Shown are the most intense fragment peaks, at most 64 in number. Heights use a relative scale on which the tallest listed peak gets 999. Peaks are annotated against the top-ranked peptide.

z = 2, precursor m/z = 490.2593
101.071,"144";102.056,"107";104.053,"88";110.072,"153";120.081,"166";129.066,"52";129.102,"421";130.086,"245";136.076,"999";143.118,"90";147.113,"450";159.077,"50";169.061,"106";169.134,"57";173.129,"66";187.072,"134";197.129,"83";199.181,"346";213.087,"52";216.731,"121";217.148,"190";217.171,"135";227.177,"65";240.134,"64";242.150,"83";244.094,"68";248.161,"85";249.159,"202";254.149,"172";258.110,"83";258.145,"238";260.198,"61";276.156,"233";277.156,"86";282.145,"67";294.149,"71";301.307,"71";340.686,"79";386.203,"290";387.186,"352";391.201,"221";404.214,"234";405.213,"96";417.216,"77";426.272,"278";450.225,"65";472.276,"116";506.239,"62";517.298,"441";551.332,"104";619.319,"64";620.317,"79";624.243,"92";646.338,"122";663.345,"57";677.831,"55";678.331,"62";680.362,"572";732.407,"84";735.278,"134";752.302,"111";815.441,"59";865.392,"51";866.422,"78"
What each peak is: 136.076: immonium Y; 680.362: y5; 147.113: y1; 517.298: y4; 129.102: y1-H2O; 387.186: y3-NH3; 386.203: y3-H2O; 130.086: y1-NH3; 258.145: y2-H2O; 404.214: y3; 276.156: y2; 249.159: int. IY-CO; 101.071: immonium Q; 187.072: b2; 102.056: a1; 169.061: b2-H2O; 405.213: int. YIQ; 277.156: int. IY; 242.150: int. IQ; 258.110: int. QE; 340.686: y5++; 282.145: b3-H2O; 159.077: a2
Peptide: EGIYIQEK (firm, 99%)
Chemical formula: C44H70N10O15
Monoisotopic mass: 978.5022 Da
Error: +1.9 ppm
Explained intensity: 57%
Bond coverage: 6 of 7
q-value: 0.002
Protein match: Dystonin (Dst, Q91ZU6)
Protein's organism: Mus musculus
Stretches of unproven order: E1-G2

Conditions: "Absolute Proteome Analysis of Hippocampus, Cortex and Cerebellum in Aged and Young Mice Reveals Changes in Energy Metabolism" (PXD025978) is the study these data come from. The material is from Mus musculus. The sample: strain: C57BL/10J; extract: SDS lysate, MED FASP LysC and trypsin digest. Proteolysis was carried out with trypsin. Recorded with HCD fragmentation (instrument: Q Exactive HF).